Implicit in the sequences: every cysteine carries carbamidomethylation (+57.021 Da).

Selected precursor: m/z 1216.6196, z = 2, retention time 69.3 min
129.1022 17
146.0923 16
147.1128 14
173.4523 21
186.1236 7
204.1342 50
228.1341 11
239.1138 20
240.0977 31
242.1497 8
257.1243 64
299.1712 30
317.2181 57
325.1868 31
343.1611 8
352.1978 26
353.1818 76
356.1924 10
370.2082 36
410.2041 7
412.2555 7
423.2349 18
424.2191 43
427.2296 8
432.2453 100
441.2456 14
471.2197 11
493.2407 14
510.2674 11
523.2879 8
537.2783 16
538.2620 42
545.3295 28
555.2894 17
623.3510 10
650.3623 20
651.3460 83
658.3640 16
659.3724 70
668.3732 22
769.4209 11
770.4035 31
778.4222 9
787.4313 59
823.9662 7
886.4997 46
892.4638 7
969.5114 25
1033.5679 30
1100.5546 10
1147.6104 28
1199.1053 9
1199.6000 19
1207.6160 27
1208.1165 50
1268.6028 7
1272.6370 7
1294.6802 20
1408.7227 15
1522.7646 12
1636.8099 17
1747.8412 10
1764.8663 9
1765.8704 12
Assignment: QQIANIQNNNFNFVQNIDLGK (confident)
Modifications: none
Intensity explained: 87%
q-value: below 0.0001
From protein: DUF2335 domain-containing protein (SMUL_1161, A0AA86AKL9)
Species: Sulfurospirillum multivorans
Residues the ladder does not order: none
Explained peaks: 432.2453 is y4, 651.3460 is b6-NH3, 353.1818 is b3-NH3, 659.3724 is y6, 257.1243 is b2, 787.4313 is y7, 317.2181 is y3, 204.1342 is y2, 1208.1165 is p-NH3²⁺, 886.4997 is y8, 424.2191 is b4-NH3, 538.2620 is b5-NH3, 370.2082 is b3, 770.4035 is y7-NH3, 240.0977 is b2-NH3, 1033.5679 is y9, 299.1712 is IAN internal, 1147.6104 is y10, 545.3295 is y5, 1207.6160 is p-H2O²⁺, 352.1978 is b3-H2O, 668.3732 is b6, 1294.6802 is y11, 239.1138 is b2-H2O, 650.3623 is b6-H2O, 423.2349 is b4-H2O, 555.2894 is b5, 129.1022 is y1-H2O, 1636.8099 is y14, 537.2783 is b5-H2O, 1408.7227 is y12, 441.2456 is b4, 147.1128 is y1, 1765.8704 is y15 iso1, 1522.7646 is y13, 228.1341 is NI internal, 769.4209 is y7-H2O, 471.2197 is QNID internal, 1747.8412 is y15-NH3, 356.1924 is NIQ internal, 778.4222 is b7-H2O, 1764.8663 is y15, 343.1611 is NID internal, 242.1497 is QI internal, 427.2296 is QIAN internal, 1268.6028 is b11-NH3, 186.1236 is y2-H2O, 412.2555 is IANI internal, 892.4638 is b8-H2O

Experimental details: The study's record names Sulfurospirillum multivorans and Sulfurospirillum cavolei NBRC 109482. The sample: material: cells; extract: crude extract, short SDS gel cleanup. Protease: trypsin. For these measurements the instrument was Orbitrap Fusion and fragmentation was done by HCD.